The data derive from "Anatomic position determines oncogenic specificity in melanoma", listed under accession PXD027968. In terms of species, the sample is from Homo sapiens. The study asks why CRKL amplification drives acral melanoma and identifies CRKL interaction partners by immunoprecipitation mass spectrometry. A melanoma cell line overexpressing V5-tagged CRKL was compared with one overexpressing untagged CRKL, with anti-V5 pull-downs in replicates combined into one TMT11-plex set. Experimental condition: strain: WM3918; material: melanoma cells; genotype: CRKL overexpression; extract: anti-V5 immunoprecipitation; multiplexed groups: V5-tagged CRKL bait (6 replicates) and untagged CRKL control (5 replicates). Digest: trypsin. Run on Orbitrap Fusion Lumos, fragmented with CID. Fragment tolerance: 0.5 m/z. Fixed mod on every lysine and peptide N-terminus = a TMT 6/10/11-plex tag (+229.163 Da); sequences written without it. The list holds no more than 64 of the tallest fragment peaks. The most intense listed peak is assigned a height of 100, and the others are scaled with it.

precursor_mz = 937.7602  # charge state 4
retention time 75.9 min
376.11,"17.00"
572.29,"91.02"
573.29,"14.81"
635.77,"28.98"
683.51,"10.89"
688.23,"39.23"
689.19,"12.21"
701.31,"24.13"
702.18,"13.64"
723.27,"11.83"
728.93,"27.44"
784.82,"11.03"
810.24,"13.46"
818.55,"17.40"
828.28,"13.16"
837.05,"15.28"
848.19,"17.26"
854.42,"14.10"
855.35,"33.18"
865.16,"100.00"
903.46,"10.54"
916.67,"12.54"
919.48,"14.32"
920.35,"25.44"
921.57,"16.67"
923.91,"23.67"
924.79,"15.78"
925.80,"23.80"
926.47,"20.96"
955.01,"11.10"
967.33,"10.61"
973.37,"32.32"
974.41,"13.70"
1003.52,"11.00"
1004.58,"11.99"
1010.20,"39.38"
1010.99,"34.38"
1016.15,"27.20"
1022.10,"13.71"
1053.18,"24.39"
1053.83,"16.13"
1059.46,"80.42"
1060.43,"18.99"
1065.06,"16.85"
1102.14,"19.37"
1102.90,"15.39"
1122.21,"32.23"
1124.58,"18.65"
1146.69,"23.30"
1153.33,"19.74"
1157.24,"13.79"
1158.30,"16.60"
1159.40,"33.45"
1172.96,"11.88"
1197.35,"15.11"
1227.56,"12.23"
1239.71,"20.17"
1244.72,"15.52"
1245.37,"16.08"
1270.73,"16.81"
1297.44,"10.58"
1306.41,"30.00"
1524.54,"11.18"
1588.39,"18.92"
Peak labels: 376.11 -> y1; 572.29 -> y3; 701.31 -> y4; 848.19 -> y5; 688.23 -> b5; 973.37 -> b8; 903.46 -> b14++; 1227.56 -> b20++; 1270.73 -> b21++; 1306.41 -> b22++; 1588.39 -> b27++; 854.42 -> b7-H2O; 855.35 -> b13++ or b7-NH3; 573.29 -> y3 isotope; 689.19 -> b5 isotope; 702.18 -> y4 isotope; 974.41 -> b8 isotope
Peptide: GSVSQPSTPSPPKPTGIFQTSANSSFEPVK as its M+1 isotope
Chance of being right: 85%
Other candidates: nothing close
Calculated monoisotopic mass: 3746.0135 Da | Backbone bonds with an ion: 10 of 29 | Protein match: Protein transport protein Sec16A (SEC16A, O15027) | Residues: 586-615 | Taxon: Homo sapiens | Precursor neutral mass: 3747.012 Da (M+1 peak) | Order taken from the database: G1-Q5, P6-T8, P9-P14, T15-T20, N23-S25, P28-V29